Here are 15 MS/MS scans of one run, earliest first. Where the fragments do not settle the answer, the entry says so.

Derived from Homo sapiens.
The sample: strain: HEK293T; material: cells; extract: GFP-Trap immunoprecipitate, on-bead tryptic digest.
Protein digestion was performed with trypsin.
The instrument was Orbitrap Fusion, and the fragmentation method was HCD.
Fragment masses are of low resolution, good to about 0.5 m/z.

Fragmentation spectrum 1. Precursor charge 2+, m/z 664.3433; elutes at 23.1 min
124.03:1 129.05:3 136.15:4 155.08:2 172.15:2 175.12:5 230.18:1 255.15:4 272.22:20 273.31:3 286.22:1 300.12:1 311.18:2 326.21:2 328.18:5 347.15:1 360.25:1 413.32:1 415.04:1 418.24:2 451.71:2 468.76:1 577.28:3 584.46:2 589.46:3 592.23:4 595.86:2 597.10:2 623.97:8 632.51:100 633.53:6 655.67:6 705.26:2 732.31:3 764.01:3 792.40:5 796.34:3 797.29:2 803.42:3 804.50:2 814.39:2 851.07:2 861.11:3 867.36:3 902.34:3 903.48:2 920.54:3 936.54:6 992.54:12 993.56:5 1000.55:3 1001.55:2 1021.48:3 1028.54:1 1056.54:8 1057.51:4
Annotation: 129.05 is a1; 175.12 is y1; 255.15 is b2-NH3; 272.22 is b2; 589.46 is y5; 803.42 is y7; 804.50 is y7 13C; 1056.54 is y10; 1057.51 is y10 13C
Leading candidate: RDVPGTLMEPGR 90%

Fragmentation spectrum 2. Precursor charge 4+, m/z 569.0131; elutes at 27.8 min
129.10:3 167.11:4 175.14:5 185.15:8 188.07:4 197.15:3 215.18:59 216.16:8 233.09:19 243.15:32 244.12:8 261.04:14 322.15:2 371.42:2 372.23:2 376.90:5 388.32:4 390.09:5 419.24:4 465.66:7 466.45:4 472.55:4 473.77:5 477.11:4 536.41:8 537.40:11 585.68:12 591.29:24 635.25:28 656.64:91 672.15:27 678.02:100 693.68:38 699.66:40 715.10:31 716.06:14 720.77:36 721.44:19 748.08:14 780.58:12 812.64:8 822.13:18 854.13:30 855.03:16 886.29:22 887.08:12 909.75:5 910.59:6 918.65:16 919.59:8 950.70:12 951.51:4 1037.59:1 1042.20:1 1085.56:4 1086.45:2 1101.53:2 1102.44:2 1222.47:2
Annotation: 175.14 is y1; 215.18 is a2; 243.15 is b2; 372.23 is b3-H2O; 390.09 is b3; 419.24 is y3; 465.66 is y7++; 585.68 is y14+++; 656.64 is b16+++; 678.02 is y16+++; 720.77 is y17+++; 748.08 is y12++; 812.64 is y13++
Leading candidate: LEM[Oxidation]EMEAARHEHQVM[Oxidation]LMR 40%; alternatively LEMEM[Oxidation]EAARHEHQVM[Oxidation]LMR 35%; alternatively LEM[Oxidation]EMEAARHEHQVMLM[Oxidation]R 15%; alternatively LEMEM[Oxidation]EAARHEHQVMLM[Oxidation]R 10%
Localization is not certain.

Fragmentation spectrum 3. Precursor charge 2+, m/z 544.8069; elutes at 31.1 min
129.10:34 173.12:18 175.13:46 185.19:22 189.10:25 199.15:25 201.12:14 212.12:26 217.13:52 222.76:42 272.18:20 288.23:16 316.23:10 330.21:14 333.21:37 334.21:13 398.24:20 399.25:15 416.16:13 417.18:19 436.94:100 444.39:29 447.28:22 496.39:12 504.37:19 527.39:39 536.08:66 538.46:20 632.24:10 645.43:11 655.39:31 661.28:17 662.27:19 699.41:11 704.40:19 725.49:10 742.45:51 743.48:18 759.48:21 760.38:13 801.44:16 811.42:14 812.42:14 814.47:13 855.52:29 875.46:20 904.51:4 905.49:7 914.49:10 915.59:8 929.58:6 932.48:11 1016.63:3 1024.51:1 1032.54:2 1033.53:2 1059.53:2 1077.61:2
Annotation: 175.13 is y1; 189.10 is a2; 199.15 is b2-H2O; 217.13 is b2; 288.23 is y2; 330.21 is b3; 417.18 is b4; 436.94 is y7++; 444.39 is y3; 536.08 is parent-H2O++; 645.43 is b6; 655.39 is y5-NH3; 742.45 is y6-NH3; 743.48 is y6-NH3 13C; 759.48 is y6; 760.38 is y6 13C; 801.44 is b7; 855.52 is y7-NH3; 914.49 is b8
Leading candidate: SELSLDRLR 99%

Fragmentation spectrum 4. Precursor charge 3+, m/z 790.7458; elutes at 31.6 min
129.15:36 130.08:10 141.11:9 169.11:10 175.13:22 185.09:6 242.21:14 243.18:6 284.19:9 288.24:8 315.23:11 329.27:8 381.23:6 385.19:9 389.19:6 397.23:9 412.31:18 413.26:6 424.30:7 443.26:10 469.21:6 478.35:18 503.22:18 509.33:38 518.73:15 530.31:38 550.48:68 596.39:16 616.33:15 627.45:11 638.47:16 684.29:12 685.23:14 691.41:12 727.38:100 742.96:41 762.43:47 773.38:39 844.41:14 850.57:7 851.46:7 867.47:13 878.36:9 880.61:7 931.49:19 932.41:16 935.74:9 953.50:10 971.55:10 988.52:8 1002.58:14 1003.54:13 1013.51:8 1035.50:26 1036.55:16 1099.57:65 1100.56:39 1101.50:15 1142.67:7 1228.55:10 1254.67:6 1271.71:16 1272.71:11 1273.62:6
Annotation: 129.15 is y1-H2O; 242.21 is b2; 315.23 is y3; 329.27 is b3; 412.31 is y4; 413.26 is y4 13C; 509.33 is y5; 550.48 is y11++; 596.39 is y6; 627.45 is b12-H2O++; 638.47 is b6; 685.23 is b13++; 844.41 is y8; 931.49 is y9; 1002.58 is y10; 1099.57 is y11; 1100.56 is y11 13C; 1142.67 is b11; 1228.55 is y12; 1254.67 is b12-NH3; 1271.71 is b12; 1272.71 is b12 13C
Leading candidate: LKSPVLSNTTTEPASTM[Oxidation]SPPPAK 99%

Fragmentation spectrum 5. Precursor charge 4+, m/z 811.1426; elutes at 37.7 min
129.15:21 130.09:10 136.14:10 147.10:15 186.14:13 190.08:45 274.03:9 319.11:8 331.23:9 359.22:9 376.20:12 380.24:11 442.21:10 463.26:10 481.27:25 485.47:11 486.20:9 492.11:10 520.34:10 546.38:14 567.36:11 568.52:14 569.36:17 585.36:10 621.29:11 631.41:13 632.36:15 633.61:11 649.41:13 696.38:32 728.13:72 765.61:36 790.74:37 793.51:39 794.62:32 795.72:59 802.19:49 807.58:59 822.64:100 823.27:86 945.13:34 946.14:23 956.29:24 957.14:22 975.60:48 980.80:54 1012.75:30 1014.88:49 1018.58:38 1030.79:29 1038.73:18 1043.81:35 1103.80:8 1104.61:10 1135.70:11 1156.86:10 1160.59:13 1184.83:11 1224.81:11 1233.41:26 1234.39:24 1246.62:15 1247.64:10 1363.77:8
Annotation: 129.15 is y1-H2O; 147.10 is y1; 190.08 is b1; 319.11 is b2; 359.22 is y3; 376.20 is b3; 463.26 is b4; 520.34 is b5; 621.29 is y16+++ or a6; 649.41 is b6; 696.38 is y18+++; 728.13 is y12++; 822.64 is y22+++ or b22+++; 975.60 is y27+++; 1018.58 is y28+++; 1043.81 is y18++; 1184.83 is y21++; 1233.41 is y22++ or b22++
Leading candidate: [Acetyl]-M[Oxidation]EGSGEQPGPQPQHPGDHRIRDGDFVVLK 90%

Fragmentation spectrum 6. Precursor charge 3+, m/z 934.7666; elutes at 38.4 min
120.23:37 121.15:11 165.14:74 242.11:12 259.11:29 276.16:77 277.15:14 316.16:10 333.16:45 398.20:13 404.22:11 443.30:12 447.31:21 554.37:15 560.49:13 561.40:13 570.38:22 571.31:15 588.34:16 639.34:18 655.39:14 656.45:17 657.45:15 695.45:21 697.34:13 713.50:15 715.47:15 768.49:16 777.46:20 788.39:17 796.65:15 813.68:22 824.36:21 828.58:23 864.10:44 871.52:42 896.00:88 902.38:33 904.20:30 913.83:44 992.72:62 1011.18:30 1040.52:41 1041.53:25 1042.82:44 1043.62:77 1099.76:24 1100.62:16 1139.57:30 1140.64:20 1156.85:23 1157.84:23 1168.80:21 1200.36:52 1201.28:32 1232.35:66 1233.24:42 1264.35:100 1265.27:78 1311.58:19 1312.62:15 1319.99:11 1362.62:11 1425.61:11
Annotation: 120.23 is imm(F); 259.11 is b2-NH3; 276.16 is b2; 316.16 is b3-NH3; 333.16 is b3; 404.22 is b4; 447.31 is y4; 570.38 is y10++; 588.34 is b6-NH3; 695.45 is y6; 713.50 is y13++; 768.49 is y14-H2O++; 777.46 is y14++; 824.36 is y7; 992.72 is y18++; 1040.52 is y9; 1041.53 is y9 13C; 1042.82 is y19++; 1099.76 is y20++; 1139.57 is y10; 1140.64 is y10 13C; 1156.85 is y21++; 1200.36 is y22++; 1264.35 is y24++; 1311.58 is y12; 1312.62 is y12 13C; 1425.61 is y13
Leading candidate: FQGASNLTLSETQNGDVSEETM[Oxidation]GSRK 99%

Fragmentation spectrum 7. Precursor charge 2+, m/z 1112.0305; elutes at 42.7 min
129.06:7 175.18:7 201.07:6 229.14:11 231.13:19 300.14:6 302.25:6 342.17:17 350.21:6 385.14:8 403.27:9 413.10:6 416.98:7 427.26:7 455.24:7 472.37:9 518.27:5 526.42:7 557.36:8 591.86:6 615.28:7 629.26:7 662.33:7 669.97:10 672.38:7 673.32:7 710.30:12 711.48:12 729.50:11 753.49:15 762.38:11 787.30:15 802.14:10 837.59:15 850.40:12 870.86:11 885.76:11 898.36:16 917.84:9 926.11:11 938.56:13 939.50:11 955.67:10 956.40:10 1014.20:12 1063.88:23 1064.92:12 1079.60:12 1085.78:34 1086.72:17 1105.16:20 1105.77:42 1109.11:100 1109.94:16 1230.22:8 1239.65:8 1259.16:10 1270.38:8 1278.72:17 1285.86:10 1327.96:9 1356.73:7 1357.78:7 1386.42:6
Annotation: 201.07 is a2; 229.14 is b2; 231.13 is y2-H2O; 342.17 is b3; 350.21 is y3; 403.27 is y4-H2O; 427.26 is a4; 455.24 is b4; 526.42 is b5; 729.50 is b14++; 787.30 is b15++; 837.59 is b16++; 938.56 is y9; 1085.78 is b10; 1086.72 is b10 13C; 1285.86 is b12; 1356.73 is b13; 1357.78 is b13 13C
Leading candidate: EVLLASQKTDAEATDTEATET 99%

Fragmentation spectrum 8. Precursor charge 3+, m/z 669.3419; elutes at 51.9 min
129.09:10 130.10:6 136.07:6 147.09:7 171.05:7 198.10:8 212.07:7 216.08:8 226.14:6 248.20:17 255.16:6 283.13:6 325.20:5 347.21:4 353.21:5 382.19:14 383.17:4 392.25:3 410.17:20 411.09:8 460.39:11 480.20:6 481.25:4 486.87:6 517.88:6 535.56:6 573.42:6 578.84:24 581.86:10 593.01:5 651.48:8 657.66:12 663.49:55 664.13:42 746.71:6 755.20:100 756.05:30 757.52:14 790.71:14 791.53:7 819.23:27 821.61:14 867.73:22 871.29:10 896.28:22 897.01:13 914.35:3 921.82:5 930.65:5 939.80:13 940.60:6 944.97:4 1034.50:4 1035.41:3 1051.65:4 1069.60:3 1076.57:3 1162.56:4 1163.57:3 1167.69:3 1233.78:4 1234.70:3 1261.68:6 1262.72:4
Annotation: 129.09 is y1-H2O; 136.07 is imm(Y); 147.09 is y1; 198.10 is b2-H2O; 216.08 is b2; 248.20 is y2; 255.16 is b3-H2O; 347.21 is y3; 353.21 is b4-NH3; 410.17 is b5-NH3; 460.39 is b10-H2O++; 480.20 is b6-H2O; 578.84 is y15+++; 593.01 is y9++; 663.49 is parent-H2O+++; 755.20 is y12++; 757.52 is b14-H2O++; 790.71 is y13++; 819.23 is y14++; 821.61 is b15-H2O++; 867.73 is y15++; 871.29 is b16-H2O++ or b16-NH3++; 896.28 is y16++; 939.80 is y17++; 1051.65 is y8-H2O; 1069.60 is y8
Leading candidate: QSGPGAPNLDRFYQQVTK 99%

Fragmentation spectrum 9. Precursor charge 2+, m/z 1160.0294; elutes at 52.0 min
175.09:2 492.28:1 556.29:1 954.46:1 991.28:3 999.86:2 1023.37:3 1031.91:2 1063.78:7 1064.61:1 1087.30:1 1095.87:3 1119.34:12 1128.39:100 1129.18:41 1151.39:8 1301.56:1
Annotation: 175.09 is y1; 556.29 is y4; 954.46 is b8; 999.86 is b17++; 1095.87 is y18++
Leading candidate: EQPPRFAQPGSFEYEYAM[Oxidation]R 90%

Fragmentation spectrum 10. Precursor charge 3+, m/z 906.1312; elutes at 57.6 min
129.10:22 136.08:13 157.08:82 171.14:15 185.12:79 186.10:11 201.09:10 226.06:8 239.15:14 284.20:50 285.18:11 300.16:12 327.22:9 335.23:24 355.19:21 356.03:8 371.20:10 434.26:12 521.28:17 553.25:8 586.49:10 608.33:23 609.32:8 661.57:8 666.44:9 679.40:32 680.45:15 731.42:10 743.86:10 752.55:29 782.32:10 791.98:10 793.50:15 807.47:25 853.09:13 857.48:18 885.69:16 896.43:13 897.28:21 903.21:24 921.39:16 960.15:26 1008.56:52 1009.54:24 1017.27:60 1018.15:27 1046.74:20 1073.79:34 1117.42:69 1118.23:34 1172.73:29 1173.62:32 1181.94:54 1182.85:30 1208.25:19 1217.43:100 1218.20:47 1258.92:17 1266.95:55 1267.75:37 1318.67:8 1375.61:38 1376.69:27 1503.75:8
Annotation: 129.10 is y1-H2O; 136.08 is imm(Y); 157.08 is a2; 185.12 is b2; 284.20 is b3; 335.23 is y3; 355.19 is b4; 434.26 is y4; 521.28 is y5; 553.25 is b6-H2O; 586.49 is y12++; 608.33 is y6; 609.32 is y6 13C; 666.44 is b7-H2O; 679.40 is y7; 680.45 is y7 13C; 752.55 is y15++; 807.47 is y9; 903.21 is y18++; 921.39 is y10; 960.15 is y19++; 1008.56 is y11; 1009.54 is y11 13C; 1017.27 is y20++; 1073.79 is y21++; 1117.42 is y22++; 1172.73 is y23-H2O++; 1181.94 is y23++; 1208.25 is y24-H2O++; 1217.43 is y24++; 1266.95 is y25++; 1318.67 is y13; 1375.61 is y14; 1376.69 is y14 13C; 1503.75 is y15
Leading candidate: AIVAESLNNTSIKGFYSNGAASSVSTK 99%

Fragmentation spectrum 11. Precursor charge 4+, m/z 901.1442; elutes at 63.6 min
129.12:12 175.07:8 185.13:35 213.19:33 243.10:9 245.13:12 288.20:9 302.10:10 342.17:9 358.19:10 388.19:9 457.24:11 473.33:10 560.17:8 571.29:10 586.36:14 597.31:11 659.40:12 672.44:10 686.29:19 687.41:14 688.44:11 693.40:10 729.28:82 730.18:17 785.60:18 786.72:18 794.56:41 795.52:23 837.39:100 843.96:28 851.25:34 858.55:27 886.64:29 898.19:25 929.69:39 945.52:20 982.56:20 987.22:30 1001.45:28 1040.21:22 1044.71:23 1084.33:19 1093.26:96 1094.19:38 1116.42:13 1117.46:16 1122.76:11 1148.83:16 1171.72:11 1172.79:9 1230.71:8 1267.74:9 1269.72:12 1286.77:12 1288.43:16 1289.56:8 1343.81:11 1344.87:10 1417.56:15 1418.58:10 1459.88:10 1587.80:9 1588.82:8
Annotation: 129.12 is y1-H2O; 175.07 is y3++; 245.13 is y2-NH3; 473.33 is y8++; 571.29 is b6; 586.36 is y10++; 686.29 is b7; 693.40 is y12++; 729.28 is y20+++; 929.69 is y17++; 945.52 is y8; 987.22 is y18++; 1001.45 is b10; 1044.71 is y19++; 1093.26 is y20++; 1116.42 is b11; 1171.72 is y10; 1172.79 is y10 13C; 1269.72 is y11-NH3; 1286.77 is y11; 1288.43 is b13; 1289.56 is b13 13C; 1417.56 is b14; 1418.58 is b14 13C
Leading candidate: HSTSGTDEGEDGDEPDDGSNDVVDLLPRTEISDK 90%

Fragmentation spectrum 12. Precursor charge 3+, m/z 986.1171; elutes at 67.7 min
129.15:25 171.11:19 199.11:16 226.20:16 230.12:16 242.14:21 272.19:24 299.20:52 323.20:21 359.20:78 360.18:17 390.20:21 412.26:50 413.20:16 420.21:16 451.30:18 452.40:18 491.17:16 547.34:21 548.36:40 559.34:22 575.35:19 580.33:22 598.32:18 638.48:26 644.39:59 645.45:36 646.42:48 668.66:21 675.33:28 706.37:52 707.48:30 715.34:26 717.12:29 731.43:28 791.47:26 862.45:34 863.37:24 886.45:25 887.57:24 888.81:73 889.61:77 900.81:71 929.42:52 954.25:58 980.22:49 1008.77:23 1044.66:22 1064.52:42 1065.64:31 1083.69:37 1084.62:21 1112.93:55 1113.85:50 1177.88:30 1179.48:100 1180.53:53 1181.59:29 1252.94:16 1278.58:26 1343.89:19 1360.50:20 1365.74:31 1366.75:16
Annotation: 171.11 is b2; 272.19 is y2; 299.20 is b3; 359.20 is y3; 360.18 is y3 13C; 412.26 is b4; 413.20 is b4 13C; 547.34 is a5; 559.34 is y5; 575.35 is b5; 646.42 is y6; 791.47 is b7; 862.45 is y8; 863.37 is y8 13C; 888.81 is y17++; 889.61 is b16++; 980.22 is parent-H2O+++; 1064.52 is y10; 1065.64 is y10 13C; 1083.69 is y20++; 1179.48 is y11; 1278.58 is y12; 1365.74 is y13; 1366.75 is y13 13C
Leading candidate: GIQLYDTPYEPEGQSVDSDSESTVSPR 99%

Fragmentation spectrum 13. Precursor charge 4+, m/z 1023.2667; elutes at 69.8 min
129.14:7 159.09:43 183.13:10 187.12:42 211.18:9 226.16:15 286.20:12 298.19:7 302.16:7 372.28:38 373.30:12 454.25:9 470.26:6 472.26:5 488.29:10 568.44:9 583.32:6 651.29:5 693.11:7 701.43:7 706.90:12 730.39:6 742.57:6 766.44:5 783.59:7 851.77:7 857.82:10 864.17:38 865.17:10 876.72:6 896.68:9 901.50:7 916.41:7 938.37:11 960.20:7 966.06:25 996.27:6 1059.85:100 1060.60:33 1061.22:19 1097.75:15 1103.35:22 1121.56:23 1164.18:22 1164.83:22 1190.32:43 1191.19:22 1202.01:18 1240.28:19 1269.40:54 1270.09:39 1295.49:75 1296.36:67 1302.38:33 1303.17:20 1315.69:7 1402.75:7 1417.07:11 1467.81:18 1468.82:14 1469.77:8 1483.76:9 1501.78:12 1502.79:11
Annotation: 129.14 is y1-H2O; 159.09 is a2; 187.12 is b2; 286.20 is b3; 372.28 is y3; 454.25 is y4-NH3; 470.26 is b5-H2O; 488.29 is b5; 568.44 is y5; 583.32 is b6-H2O; 706.90 is y19+++; 730.39 is b7; 766.44 is y7-NH3; 783.59 is y7; 864.17 is y24+++; 876.72 is y15++; 896.68 is y8; 916.41 is b9; 1059.85 is y19++; 1103.35 is y20++ or b32+++; 1164.18 is y33+++; 1190.32 is y22++; 1202.01 is y34+++; 1240.28 is y35+++ or b36+++; 1269.40 is y36+++; 1295.49 is y24++; 1302.38 is y37+++; 1315.69 is b13; 1402.75 is b14; 1417.07 is y27++; 1467.81 is y13; 1468.82 is y13 13C; 1483.76 is b15-H2O; 1501.78 is b15; 1502.79 is b15 13C
Leading candidate: SVVSDLEADDVKGSVPLSSSPPATHFPDETEITNPVPKK 99%

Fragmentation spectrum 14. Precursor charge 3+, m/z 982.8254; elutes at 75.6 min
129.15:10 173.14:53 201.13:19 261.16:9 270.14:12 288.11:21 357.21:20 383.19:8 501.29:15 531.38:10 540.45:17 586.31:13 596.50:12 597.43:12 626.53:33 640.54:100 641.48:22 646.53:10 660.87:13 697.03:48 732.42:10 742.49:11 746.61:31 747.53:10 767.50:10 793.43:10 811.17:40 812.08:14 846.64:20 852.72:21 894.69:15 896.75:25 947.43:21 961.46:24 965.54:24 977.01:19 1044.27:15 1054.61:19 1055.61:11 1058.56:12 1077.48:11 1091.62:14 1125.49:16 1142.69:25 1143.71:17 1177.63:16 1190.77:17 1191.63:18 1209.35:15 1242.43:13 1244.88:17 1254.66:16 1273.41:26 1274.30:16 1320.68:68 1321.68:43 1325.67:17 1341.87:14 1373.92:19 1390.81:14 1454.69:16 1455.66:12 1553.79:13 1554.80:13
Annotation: 201.13 is y3++; 270.14 is y2-H2O; 288.11 is y2; 357.21 is b3; 383.19 is y3-H2O; 586.31 is a5; 626.53 is b11++; 746.61 is y13++; 896.75 is y16++; 947.43 is y8; 977.01 is parent-H2O+++; 1273.41 is b23++
Leading candidate: AWVKETPRSVPGFNPDSMCESQVIIR 65%

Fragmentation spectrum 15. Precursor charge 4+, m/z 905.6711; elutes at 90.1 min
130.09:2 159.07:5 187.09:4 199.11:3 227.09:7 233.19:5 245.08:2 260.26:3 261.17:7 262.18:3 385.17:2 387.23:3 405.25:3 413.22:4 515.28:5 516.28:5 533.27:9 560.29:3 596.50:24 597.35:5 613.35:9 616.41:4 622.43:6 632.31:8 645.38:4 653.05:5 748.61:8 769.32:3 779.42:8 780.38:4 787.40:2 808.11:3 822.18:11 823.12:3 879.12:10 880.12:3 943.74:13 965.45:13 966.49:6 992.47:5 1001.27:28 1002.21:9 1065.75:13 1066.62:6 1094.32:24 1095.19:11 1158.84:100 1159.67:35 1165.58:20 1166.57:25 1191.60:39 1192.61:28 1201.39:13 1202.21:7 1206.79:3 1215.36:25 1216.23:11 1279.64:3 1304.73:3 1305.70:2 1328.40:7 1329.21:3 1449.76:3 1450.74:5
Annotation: 130.09 is y1-NH3; 159.07 is imm(W); 385.17 is b3; 387.23 is y3-H2O; 405.25 is y3; 515.28 is y4-H2O; 533.27 is y4; 596.50 is y9++; 613.35 is b5; 616.41 is b10++; 632.31 is y5; 748.61 is b12++; 779.42 is y6; 780.38 is y6 13C; 822.18 is b13++; 879.12 is b14++; 943.74 is b15++; 965.45 is y7; 966.49 is y7 13C; 1001.27 is b16++; 1065.75 is b17++; 1094.32 is b18++; 1158.84 is b19++ or b28+++; 1191.60 is y9; 1192.61 is y9 13C; 1215.36 is b20++; 1304.73 is y10; 1305.70 is y10 13C
Leading candidate: RDLIDNSFNRYTFNEDEGELPEWFVQEEK 99%